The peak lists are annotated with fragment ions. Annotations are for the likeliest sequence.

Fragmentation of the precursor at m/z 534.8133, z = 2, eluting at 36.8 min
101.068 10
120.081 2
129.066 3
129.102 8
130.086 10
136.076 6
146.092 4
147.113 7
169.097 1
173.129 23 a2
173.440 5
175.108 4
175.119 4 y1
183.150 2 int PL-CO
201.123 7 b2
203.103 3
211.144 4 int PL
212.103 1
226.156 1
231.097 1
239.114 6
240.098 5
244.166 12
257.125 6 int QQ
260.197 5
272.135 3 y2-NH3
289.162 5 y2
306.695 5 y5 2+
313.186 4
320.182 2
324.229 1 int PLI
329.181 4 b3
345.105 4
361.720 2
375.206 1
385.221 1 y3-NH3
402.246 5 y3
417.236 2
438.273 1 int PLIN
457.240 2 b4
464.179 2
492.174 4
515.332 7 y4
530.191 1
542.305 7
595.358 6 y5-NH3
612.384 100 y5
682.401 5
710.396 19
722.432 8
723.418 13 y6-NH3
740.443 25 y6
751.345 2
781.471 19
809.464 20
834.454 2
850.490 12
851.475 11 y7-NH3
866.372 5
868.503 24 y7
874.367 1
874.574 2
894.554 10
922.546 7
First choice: SLQQPLINR (confidence 0.99)
Modifications: none
Molecular formula: C46H81N15O14
Precursor mass error: +3.1 ppm
Explained intensity: 52%
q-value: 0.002
Taxon: Homo sapiens
Residues whose order the peaks leave open: S1-L2

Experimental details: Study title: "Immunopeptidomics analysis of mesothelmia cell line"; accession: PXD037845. Derived from Homo sapiens. The peptides were analyzed without enzymatic digestion. For these measurements the instrument was Orbitrap Fusion.